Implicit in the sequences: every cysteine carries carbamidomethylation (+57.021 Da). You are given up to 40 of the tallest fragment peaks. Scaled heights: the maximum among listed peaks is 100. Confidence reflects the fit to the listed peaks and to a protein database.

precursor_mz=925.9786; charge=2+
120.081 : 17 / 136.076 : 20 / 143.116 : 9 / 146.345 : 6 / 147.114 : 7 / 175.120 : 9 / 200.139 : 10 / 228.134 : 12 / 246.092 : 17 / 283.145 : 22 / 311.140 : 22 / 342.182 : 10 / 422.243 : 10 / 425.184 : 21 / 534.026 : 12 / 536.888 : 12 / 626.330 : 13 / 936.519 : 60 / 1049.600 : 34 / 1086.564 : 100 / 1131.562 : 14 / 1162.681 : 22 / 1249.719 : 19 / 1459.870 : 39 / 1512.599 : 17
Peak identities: 147.114 y1 +K, 422.243 y4 +FAG, 626.330 y6 +GF, 1086.564 y10, 311.140 b2 +FY, 425.184 b3 +N, 283.145 a2, 200.139 internal NI-CO, 228.134 internal NI, 120.081 imm F, 136.076 imm Y
Match: FYNINLPSYLGFFAGK
Estimated probability: 90%
Lower-ranked matches: none
Modified residues: none | Elemental formula: C92H127N19O22 | Monoisotopic mass: 1849.9403 Da | Precursor error: +1.3 ppm | Bond coverage: 6 of 15 | From protein: PTS system glucose-specific EIICBA component (ptsG, Q99X32) | Precursor neutral mass: 1849.943 Da

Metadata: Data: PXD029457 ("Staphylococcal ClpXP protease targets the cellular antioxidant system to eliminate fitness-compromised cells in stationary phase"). Material from Staphylococcus aureus was analysed. The study asks how Staphylococcus aureus maintains population fitness in stationary phase after growth with excess glucose, proposing that acetate-induced protein damage triggers ClpXP-dependent cell death by degrading antioxidant capacity. Proteomes of a clpP mutant and wild type were compared in stationary phase, with three biological replicates per group. The proteins had been digested by trypsin. Instrument of acquisition: Orbitrap Fusion Lumos.